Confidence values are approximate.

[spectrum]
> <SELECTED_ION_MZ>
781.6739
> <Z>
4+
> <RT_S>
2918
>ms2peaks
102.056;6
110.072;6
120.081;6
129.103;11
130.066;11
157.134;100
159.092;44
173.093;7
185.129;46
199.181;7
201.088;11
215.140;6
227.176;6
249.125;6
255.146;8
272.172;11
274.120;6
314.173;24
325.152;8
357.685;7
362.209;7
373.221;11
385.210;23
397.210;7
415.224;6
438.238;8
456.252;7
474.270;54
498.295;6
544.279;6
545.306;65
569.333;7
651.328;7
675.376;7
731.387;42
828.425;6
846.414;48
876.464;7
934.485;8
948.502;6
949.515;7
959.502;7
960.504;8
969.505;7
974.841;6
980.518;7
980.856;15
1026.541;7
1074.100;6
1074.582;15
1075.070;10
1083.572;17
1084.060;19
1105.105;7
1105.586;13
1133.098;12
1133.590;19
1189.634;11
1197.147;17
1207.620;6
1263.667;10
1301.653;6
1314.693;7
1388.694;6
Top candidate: AIEALTFLVDLAGKHGVSPSGTIDWATTPR
Posterior probability: 0.99
PTMs: none; Taxon: Nitratidesulfovibrio vulgaris; Precursor neutral mass: 3122.666 Da; Order taken from the database: A1-I2, T6-F7, V9-L11, A12-V17, P19-T22, P29-R30
Peak assignments: [(102.056, "imm. E"), (110.072, "imm. H"), (120.081, "imm. F"), (157.134, "a2"), (159.092, "imm. W"), (173.093, "int. AT"), (185.129, "b2"), (201.088, "int. EA"), (215.140, "int. LT"), (249.125, "int. TF"), (255.146, "y2-NH3"), (272.172, "y2"), (314.173, "b3"), (357.685, "y6-NH3++"), (362.209, "int. LTF"), (373.221, "y3"), (385.210, "b4"), (415.224, "int. EALT"), (474.270, "y4"), (498.295, "b5"), (545.306, "y5"), (651.328, "y12++"), (731.387, "y6"), (846.414, "y7"), (959.502, "y8"), (960.504, "y8 iso1"), (969.505, "y19++"), (980.518, "y28+++"), (980.856, "y28+++ iso1"), (1074.582, "b22-NH3++"), (1133.098, "y22++"), (1189.634, "y23++"), (1197.147, "b24++"), (1301.653, "y12"), (1388.694, "y13")]

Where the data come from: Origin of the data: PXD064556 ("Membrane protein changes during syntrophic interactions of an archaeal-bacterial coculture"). The study's record names Nitratidesulfovibrio vulgaris str. Hildenborough and Methanococcus maripaludis S2. Experimental condition: material: whole cells; medium: CCMA medium, anaerobic, 37 °C; time: stationary phase. Proteolysis was carried out with trypsin. Spectra were acquired by HCD fragmentation; the instrument was Orbitrap Exploris 480.